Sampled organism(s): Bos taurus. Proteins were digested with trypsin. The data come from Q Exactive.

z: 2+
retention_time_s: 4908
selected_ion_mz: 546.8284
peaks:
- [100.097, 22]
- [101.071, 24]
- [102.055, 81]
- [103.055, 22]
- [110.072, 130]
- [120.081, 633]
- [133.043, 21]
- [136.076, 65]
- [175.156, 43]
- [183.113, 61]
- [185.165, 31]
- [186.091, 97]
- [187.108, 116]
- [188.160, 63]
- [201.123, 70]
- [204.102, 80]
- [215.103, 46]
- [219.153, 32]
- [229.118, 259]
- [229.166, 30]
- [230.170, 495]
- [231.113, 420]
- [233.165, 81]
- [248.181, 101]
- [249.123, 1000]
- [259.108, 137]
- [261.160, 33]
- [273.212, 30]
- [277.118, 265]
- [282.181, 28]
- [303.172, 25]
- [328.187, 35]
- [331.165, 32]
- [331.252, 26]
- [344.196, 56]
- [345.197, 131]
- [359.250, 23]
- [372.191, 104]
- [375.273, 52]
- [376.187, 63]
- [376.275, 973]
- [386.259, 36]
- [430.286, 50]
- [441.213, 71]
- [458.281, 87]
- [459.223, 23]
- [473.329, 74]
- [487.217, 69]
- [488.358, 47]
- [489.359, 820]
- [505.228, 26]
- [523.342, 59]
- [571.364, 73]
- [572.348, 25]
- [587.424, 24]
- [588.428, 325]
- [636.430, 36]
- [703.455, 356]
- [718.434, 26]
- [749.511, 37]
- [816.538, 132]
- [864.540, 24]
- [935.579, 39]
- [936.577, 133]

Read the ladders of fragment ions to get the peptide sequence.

Neutral precursor mass: 1091.642 Da, from m/z 546.8284 at charge 2+.

y series, C-terminal end first, starting from the mass of water plus a proton (19.018):
y1 376.275: +357.257 = K(+229.16)
y2 489.359: +113.084 = L/I
y3 588.428: +99.069 = V
y4 703.455: +115.027 = D
y5 816.538: +113.083 = L/I
Last y ion to MH+: 276.11 = a gap consistent with E + F

Series: b; read from: N-terminus; start: a proton (1.007):
b2 277.118: +276.111 = a gap consistent with E + F
b4 505.228: +228.110 = a gap consistent with D + L/I, or E + V, or M + P
Delta mass, final b ion to full peptide (MH+ minus water): 569.41 = a gap of unknown composition

From these steps alone: <gap 276.111>LDVLK[TMT6plex]. Mass does not tell L from I, so L stands for either.

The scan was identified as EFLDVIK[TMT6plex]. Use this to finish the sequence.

276.111: EF, 276.111 by calculation
Its calculated mass is 1091.643 Da, and the precursor gives 1091.642.

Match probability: 98%
Matched peaks: y1+ 376.275, y2+ 489.359, y3+ 588.428, y4+ 703.455, y5+ 816.538, b2+ 277.118, b4+ 505.228, y1-NH3+ 359.250, b2-H2O+ 259.108, b3-H2O+ 372.191, b4-H2O+ 487.217, a1+ 102.055, a2+ 249.123, internal DV-CO 187.108, internal LD-CO 201.123, internal DV 215.103, internal LD 229.118, internal FL-CO 233.165, internal FL 261.160, internal LDV 328.187, internal FLD 376.187, imm(F) 120.081, tag ion 230.170